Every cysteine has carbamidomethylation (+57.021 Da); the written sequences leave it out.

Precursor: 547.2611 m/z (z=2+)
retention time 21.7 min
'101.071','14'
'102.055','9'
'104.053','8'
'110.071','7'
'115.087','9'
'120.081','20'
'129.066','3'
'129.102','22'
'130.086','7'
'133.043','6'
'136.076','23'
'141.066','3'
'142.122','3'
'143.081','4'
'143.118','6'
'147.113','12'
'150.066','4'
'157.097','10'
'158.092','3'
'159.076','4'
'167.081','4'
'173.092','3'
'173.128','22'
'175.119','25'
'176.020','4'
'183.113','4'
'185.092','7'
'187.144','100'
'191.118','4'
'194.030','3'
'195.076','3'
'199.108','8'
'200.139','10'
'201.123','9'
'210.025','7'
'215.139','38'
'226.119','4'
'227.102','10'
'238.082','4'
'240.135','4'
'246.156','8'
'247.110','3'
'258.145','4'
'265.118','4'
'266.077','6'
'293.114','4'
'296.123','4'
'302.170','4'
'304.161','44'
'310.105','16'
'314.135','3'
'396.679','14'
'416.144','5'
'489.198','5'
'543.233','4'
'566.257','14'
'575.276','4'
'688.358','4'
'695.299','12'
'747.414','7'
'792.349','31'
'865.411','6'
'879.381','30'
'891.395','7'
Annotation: y1 175.119, y2 304.161, y4 566.257, y5 695.299, y6 792.349, y6++ 396.679, y7 879.381, b2 215.139, b3 302.170, y1-NH3 158.092, a2 187.144, int(SP-CO) 157.097, int(SP-H2O) 167.081, int(LS-CO) 173.128, int(LS-H2O) 183.113, int(SP) 185.092, int(PE-CO) 199.108, int(LS) 201.123, int(PE) 227.102, int(SPE-H2O) 296.123, int(SPE) 314.135, int(PEFN(+0.98)) 489.198, Imm-E 102.055, Imm-F 120.081
Top hit: TLSPEFN(+0.98)ER - confident
Formula: C47H72N12O18
Monoisotopic mass: 1092.5088 Da
Share of listed intensity explained: 62%
Residues whose order the peaks leave open: T1-L2, F6-N7

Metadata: The sample was taken from Homo sapiens. The sample: run type: fraction series; material: post-mortem brain tissue; clinical group: dementia; fraction: ERLIC fraction 06. The protease here was trypsin. Fragmentation was done with HCD.